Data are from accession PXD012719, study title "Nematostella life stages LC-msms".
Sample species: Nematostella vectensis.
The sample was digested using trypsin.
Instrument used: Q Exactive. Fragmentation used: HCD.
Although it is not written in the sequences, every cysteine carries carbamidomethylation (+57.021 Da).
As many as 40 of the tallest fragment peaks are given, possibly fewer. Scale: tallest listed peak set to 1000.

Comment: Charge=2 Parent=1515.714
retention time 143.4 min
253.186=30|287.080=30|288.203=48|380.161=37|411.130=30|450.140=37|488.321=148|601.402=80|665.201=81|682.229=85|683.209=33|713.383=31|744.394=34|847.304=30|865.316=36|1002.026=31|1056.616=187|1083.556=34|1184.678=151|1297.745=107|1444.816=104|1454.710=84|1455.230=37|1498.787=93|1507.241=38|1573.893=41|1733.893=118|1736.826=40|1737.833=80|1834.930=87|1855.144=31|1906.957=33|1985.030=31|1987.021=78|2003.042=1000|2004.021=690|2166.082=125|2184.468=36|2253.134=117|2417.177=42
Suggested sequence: GCSYFYSYPATCEFLQNNNLLSIIR [0.99]
Chemical formula: C136H200N34O41S2
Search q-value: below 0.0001
Observed mass: 3029.413 Da
Residues the ladder does not order: G1-Y6, P9-A10, N17-L20, S22-I23, I24-R25
Assigned peaks: b3-H2O = 287.080 | y2 = 288.203 | internal CSY = 411.130 | b4-H2O = 450.140 | y4 = 488.321 | y5 = 601.402 | b7-H2O = 847.304 | b7 = 865.316 | y17 2+ = 1002.026 | y9 = 1056.616 | y18 2+ = 1083.556 | y10 = 1184.678 | y11 = 1297.745 | y12 = 1444.816 | y13 = 1573.893 | y14 = 1733.893 | y15 = 1834.930 | y17-H2O = 1985.030 | y17 = 2003.042 | y18 = 2166.082 | y19 = 2253.134